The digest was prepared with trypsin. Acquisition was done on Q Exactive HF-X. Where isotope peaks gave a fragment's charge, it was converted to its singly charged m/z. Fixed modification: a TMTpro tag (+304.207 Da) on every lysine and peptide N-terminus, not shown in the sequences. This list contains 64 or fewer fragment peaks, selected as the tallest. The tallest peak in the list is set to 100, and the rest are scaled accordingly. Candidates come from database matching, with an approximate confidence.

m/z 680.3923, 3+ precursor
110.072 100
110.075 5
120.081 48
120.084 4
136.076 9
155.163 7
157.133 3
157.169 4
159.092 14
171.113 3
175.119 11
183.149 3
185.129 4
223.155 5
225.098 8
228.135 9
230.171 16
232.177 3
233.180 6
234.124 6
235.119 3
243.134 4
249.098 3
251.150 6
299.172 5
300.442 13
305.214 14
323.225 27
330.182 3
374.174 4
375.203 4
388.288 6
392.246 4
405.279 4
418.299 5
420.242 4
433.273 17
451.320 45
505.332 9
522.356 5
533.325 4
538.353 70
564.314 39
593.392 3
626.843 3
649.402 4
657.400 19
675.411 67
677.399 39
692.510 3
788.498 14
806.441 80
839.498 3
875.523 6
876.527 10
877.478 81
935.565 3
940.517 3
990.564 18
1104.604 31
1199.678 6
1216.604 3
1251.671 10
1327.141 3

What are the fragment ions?
y1+ +K (451.32), y2+ +S (538.35), y3+ +H (675.41), y4+ +L (788.50), y5+ +F (935.57), b1+ +Q (433.27), b2+ +M (564.31), b3+ +L (677.40), b4+ +E (806.44), b5+ +A (877.48), b6+ +L (990.56), b7+ +N (1104.60), b8+ +F (1251.67), y3-H2O+ (657.40), a1+ (405.28), a3+ (649.40), AL-CO internal (157.13), AL internal (185.13), LH-CO internal (223.16), HS internal (225.10), LN internal (228.14), LE internal (243.13), LH internal (251.15), ALN internal (299.17), MLE internal (374.17), LNF internal (375.20), immonium H (110.07), immonium F (120.08), intact tag (305.21)

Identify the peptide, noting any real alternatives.
QMLEALNFLHSK
Confidence: near certain, 99%

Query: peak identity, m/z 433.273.
At m/z 433.273: b1+, corresponding to the first residue (Q), charge 1+.

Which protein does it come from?
Serine/threonine-protein kinase 10 (STK10, O94804), residues 140 to 151.

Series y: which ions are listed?
y1, y2, y3, y4 and y5.